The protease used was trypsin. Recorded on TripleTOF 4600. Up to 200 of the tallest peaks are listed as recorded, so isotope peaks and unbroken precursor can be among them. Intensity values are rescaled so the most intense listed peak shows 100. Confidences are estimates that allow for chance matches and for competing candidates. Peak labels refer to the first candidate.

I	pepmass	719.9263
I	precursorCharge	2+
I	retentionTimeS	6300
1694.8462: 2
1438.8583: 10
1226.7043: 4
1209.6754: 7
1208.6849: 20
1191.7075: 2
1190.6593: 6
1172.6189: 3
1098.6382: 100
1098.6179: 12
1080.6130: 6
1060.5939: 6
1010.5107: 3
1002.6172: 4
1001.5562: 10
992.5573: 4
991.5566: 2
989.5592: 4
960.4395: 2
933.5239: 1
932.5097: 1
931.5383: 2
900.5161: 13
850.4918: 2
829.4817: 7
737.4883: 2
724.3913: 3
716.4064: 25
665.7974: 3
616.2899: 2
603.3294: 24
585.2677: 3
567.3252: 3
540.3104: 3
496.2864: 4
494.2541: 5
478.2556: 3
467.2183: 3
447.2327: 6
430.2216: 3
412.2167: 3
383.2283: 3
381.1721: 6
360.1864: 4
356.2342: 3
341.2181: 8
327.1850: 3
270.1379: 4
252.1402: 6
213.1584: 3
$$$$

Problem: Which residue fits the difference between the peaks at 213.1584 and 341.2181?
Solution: Measured gap 128.0597 versus residue mass 128.0586: a match to glutamine (Q).

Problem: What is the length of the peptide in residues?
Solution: Number of residues: 15.

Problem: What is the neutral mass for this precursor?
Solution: 1437.838 Da, found by subtracting 1.00728 from the m/z and multiplying the difference by 2.

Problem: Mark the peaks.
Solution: y(5)+ 447.2327, y(7)+ +GV 603.3294, y(8)+ +I 716.4064, y(9)+ +I 829.4817, y(10)+ +A 900.5161, y(11)+ +T 1001.5562, y(12)+ +P 1098.6179, y(13)+ +Q 1226.7043, b(2)+ +VL 213.1584, b(3)+ +Q 341.2181, y(12)-H2O+ 1080.6130, y(13)-H2O+ 1208.6849, b(13)-NH3+ 1190.6593, internal-PTAI 383.2283

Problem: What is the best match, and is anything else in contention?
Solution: VLQPTAIIGVSGAGR
Estimated probability: 0.99
Next best: none

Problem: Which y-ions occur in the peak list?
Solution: y5, y7, y8, y9, y10, y11, y12 and y13.